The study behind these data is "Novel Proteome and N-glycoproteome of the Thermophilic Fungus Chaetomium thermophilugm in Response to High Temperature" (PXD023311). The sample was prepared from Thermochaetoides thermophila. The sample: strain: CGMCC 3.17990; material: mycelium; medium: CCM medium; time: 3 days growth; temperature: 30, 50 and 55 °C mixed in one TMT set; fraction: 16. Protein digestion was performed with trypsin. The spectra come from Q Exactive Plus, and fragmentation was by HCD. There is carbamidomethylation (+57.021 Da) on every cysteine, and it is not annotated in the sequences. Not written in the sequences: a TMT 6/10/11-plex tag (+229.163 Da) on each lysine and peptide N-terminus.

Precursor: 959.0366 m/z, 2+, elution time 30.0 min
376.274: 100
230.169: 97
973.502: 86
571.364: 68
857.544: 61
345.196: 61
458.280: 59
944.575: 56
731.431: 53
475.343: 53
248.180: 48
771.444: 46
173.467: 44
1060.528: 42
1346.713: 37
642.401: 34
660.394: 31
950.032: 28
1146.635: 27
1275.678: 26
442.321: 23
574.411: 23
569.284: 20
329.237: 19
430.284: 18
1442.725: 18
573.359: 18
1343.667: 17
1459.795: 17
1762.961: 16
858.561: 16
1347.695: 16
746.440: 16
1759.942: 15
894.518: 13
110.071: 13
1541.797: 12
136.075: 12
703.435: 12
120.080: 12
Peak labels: 376.274 y1+, 475.343 y2+, 574.411 y3+, 857.544 y5+, 944.575 y6+, 1146.635 y8+, 1275.678 y9+, 1346.713 y10+, 1459.795 y11+, 345.196 b1+, 458.280 b2+, 571.364 b3+, 642.401 b4+, 771.444 b5+, 973.502 b7+, 1060.528 b8+, 1343.667 b10+, 1442.725 b11+, 1541.797 b12+, 430.284 a2+, 950.032 precursor-H2O++, 230.169 intact tag
Possible identities:
#1 DILAESDSPWVVK: 99%
Theoretical neutral mass: 1916.0661 Da; Share of listed intensity explained: 71%; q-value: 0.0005; From protein: non-specific serine/threonine protein kinase (CTHT_0034970, G0S6N1); Protein's organism: Chaetomium thermophilum; Order not fixed by the main ion series: S6-D7, P9-W10